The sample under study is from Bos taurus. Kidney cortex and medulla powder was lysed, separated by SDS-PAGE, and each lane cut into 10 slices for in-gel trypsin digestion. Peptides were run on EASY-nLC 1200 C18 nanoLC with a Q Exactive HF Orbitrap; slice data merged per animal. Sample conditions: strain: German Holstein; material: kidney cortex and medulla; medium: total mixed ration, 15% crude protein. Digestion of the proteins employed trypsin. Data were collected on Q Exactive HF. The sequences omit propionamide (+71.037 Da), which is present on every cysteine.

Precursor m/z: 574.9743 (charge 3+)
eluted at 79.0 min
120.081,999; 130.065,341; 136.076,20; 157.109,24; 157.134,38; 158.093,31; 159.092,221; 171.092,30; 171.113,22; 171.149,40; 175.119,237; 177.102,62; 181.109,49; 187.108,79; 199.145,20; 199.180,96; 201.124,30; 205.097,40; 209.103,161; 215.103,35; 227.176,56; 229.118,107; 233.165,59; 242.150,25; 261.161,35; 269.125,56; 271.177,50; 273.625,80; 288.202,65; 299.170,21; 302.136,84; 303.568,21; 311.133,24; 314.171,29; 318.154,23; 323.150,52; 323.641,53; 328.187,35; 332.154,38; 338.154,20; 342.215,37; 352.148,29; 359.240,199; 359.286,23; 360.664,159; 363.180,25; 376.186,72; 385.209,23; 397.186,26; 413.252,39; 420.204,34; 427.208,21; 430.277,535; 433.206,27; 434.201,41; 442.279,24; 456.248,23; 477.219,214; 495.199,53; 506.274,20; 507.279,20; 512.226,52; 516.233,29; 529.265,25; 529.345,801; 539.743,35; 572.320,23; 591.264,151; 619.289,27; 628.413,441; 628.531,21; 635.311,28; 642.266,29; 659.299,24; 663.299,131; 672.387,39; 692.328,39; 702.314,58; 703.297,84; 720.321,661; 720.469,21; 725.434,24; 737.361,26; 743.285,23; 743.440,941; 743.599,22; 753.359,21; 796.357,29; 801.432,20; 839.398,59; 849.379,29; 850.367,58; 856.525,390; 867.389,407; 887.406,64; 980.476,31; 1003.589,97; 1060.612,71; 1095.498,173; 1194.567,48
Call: HAPGNWGFLDVVAALR (99%)
Modified residues: none
Chemical formula: C80H119N23O20
Calculated mass: 1721.9002 Da
Mass error: +0.5 ppm
Measured neutral mass: 1721.901 Da
Order not shown by the fragments: H1-A2, P3-G4
Labelled peaks: immonium F at 120.08 | y(1)-H2O at 157.11 | y(1)-NH3 at 158.09 | immonium W at 159.09 | int. VA at 171.11 | int. VV-CO at 171.15 | y(1) at 175.12 | int. GF-CO at 177.10 | a(2) at 181.11 | int. DV-CO at 187.11 | int. VV at 199.15 | int. LD-CO at 201.12 | int. GF at 205.10 | b(2) at 209.10 | int. DV at 215.10 | int. LD at 229.12 | int. FL-CO at 233.17 | int. VAA at 242.15 | int. FL at 261.16 | int. PGN at 269.13 | y(2)-NH3 at 271.18 | y(2) at 288.20 | int. DVV at 314.17 | b(6)-H2O^2 at 323.15 | b(6)-NH3^2 at 323.64 | int. LDV at 328.19 | b(6)^2 at 332.15 | y(3)-NH3 at 342.22 | b(7)-NH3^2 at 352.15 | y(3) at 359.24 | b(7)^2 at 360.66 | b(4) at 363.18 | int. FLD at 376.19 | int. DVVA at 385.21 | y(4)-NH3 at 413.25 | y(4) at 430.28 | int. GFLD at 433.21 | b(8)^2 at 434.20 | b(5) at 477.22 | int. PGNWG at 512.23 | y(5) at 529.35 | b(10)-NH3^2 at 539.74 | y(6) at 628.41 | b(6) at 663.30 | a(7) at 692.33 | b(7)-H2O at 702.31 | b(7)-NH3 at 703.30 | b(7) at 720.32 | y(7)-H2O at 725.43 | y(7) at 743.44 | a(8) at 839.40 | b(8)-H2O at 849.38 | b(8)-NH3 at 850.37 | y(8) at 856.53 | b(8) at 867.39 | b(9) at 980.48 | y(9) at 1003.59 | y(10) at 1060.61 | b(10) at 1095.50 | b(11) at 1194.57